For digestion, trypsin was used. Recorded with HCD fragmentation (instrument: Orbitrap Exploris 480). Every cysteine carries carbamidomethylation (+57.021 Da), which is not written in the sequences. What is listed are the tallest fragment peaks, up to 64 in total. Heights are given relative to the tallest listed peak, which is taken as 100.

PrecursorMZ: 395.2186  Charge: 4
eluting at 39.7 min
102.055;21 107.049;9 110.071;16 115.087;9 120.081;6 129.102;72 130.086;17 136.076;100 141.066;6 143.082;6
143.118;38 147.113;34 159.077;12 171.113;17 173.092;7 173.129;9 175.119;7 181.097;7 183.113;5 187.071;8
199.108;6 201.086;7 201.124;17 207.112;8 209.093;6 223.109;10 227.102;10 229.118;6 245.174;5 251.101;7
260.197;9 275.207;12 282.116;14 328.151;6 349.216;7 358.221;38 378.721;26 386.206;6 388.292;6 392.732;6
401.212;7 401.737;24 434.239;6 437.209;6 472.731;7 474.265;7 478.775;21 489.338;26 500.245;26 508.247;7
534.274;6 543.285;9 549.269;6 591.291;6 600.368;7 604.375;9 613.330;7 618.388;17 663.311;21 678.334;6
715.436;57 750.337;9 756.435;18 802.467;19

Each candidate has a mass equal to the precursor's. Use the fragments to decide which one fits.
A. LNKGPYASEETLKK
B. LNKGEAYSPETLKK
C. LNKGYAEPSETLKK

LNKGEAYSPETLKK, candidate B.

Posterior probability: 99%
Explained peaks: y1+ (147.113); y2+ (275.207); y3+ (388.292); y4+ (489.338); y4++ (245.174); y5+ (618.388); y6+ (715.436); y6++ (358.221); y7+ (802.467); y7++ (401.737); b6+ (613.330); y1-H2O+ (129.102); y1-NH3+ (130.086); y5-H2O+ (600.368); y6-H2O++ (349.216); y7-H2O++ (392.732); y8-H2O++ (474.265); internal GE-CO (159.077); internal EA-CO (173.092); internal GE (187.071); internal PE-CO (199.108); internal EA (201.086); internal PE-H2O (209.093); internal YS-CO (223.109); internal PE (227.102); internal YS (251.101); internal PET (328.151); internal KGEA (386.206); imm. E (102.055); imm. Y (136.076)